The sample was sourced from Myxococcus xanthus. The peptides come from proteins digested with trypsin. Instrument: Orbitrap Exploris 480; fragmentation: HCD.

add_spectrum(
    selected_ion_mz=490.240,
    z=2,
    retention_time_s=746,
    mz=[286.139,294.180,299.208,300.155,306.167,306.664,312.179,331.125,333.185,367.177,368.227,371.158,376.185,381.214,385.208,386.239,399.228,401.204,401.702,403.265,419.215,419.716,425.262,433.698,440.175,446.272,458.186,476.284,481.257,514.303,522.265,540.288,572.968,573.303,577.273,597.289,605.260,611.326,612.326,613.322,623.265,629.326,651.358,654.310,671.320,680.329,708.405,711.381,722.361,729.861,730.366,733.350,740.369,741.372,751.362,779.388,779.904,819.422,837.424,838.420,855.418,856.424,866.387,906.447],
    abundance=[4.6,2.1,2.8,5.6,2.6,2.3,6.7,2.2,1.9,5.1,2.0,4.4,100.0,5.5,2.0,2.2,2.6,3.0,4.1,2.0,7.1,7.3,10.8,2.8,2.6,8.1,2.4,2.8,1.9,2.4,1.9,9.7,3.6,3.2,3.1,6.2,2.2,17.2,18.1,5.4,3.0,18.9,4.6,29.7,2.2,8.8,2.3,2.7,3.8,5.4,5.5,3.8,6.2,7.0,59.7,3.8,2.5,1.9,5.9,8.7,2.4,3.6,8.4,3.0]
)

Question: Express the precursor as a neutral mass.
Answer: Computed: 978.465 Da. Method: (m/z − 1.00728) × 2.

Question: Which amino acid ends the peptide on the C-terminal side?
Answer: Residue: lysine (K).

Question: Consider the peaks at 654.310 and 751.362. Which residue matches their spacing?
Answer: The difference is 97.052, which corresponds to proline (P), residue mass 97.053.

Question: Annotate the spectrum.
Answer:
* 294.18 = y2 +FK
* 381.21 = y3 +S
* 597.29 = y5 +SE
* 654.31 = y6 +G
* 751.36 = y7 +P
* 376.19 = y7^2+
* 866.39 = y8 +D
* 433.70 = y8^2+
* 733.35 = y7-H2O
* 367.18 = y7-H2O^2+
* 371.16 = internal-PGSE
* 458.19 = internal-PGSES
* 605.26 = internal-PGSESF

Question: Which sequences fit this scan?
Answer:
1) IDPGSESFK (prob. 99%)
Another precursor seems to contribute: KGLSQDPEADLHR (3+), giving b3 299.21, y2 312.18, b4 386.24, y3 425.26, y4 540.29, y5 611.33, b6 629.33, y6 740.37, y7 837.42, b8 855.42